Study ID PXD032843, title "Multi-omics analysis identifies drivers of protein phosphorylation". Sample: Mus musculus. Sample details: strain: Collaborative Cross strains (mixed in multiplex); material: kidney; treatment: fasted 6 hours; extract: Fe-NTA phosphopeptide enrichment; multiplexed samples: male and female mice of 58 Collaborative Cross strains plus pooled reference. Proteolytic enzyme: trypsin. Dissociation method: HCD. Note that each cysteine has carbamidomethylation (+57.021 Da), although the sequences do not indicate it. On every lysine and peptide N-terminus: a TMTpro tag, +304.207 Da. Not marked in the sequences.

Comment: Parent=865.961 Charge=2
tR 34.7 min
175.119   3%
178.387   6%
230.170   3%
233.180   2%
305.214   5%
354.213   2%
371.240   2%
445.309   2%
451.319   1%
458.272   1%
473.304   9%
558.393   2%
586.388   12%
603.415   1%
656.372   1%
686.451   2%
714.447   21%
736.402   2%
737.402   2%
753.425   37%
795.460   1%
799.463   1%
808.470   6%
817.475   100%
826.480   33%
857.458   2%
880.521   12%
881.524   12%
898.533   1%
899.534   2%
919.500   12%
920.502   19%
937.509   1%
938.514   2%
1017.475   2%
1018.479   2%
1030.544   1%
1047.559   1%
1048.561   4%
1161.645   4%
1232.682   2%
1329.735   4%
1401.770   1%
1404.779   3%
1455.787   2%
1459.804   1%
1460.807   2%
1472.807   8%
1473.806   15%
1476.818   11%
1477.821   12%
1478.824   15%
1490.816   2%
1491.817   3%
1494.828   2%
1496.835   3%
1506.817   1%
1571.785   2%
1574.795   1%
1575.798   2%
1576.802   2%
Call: PALQPS(ph)PPTSPVR (confidence 0.99)
Modifications: phosphorylation on S6 | Calculated monoisotopic mass: 1729.9089 Da | Backbone bonds with an ion: 8 of 12 | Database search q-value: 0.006 | Neutral mass: 1729.907 Da | Order not shown by the fragments: P1-A2, P5-S6, P8-T9, P11-V12
Ions assigned: 175.119 is y1 +R, 371.240 is y3 +PV, 458.272 is y4 +S, 656.372 is y6 +PT, 753.425 is y7 +P, 1017.475 is y9 +PS(ph), 473.304 is b2 +PA, 586.388 is b3 +L, 714.447 is b4 +Q, 354.213 is y3-17, 736.402 is y7-17, 919.500 is y9-98, 1047.559 is y10-98, 880.521 is b6-98, 445.309 is a2, 558.393 is a3, 686.451 is a4, 305.214 is whole tag, 881.524 is b6-98 isotope